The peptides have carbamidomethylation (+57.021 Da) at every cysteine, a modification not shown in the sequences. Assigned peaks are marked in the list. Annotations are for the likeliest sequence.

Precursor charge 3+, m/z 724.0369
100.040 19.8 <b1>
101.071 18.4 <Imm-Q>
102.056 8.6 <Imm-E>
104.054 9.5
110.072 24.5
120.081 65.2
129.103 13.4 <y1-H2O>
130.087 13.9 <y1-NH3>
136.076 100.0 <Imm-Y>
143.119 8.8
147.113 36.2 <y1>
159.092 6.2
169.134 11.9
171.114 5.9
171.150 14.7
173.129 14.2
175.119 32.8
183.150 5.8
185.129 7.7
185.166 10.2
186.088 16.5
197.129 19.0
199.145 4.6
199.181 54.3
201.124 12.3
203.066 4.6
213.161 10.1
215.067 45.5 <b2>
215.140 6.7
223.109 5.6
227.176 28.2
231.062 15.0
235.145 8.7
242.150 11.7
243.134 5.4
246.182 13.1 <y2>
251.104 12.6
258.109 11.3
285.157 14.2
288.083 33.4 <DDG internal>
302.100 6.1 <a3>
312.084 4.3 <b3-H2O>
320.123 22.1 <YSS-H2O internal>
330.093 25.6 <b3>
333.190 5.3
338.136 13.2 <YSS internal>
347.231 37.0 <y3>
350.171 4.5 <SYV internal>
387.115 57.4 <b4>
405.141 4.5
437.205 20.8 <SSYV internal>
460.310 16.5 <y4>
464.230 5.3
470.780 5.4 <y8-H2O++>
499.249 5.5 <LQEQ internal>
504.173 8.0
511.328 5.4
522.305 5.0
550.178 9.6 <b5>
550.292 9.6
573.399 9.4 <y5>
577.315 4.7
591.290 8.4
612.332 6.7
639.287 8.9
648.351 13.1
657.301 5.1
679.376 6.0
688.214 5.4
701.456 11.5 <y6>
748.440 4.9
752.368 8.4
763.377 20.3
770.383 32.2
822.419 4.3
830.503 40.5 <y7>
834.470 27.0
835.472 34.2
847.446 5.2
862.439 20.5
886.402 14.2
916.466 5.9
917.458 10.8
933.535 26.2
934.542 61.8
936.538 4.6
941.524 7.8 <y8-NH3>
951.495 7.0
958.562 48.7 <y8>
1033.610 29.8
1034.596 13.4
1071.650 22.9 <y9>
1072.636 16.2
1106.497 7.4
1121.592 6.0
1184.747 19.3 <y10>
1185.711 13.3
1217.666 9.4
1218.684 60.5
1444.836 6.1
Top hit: (+42.01)-GDDGYSSYVLLQEQILTVK - 99%
Mods: acetylation on the N-terminus | Chemical formula: C97H152N22O34 | Monoisotopic mass: 2169.0841 Da | Share of listed intensity explained: 41% | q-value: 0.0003 | Order not shown by the fragments: S6-V9

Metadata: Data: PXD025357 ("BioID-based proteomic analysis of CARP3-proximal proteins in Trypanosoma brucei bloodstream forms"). This one is from Trypanosoma brucei. Sample details: material: cells; time: bloodstream form. The proteins underwent trypsin digestion. The experiment used Q Exactive as its mass spectrometer. Peaks come from MaxQuant's processed lists, in which most multiply charged fragments are given as 1+.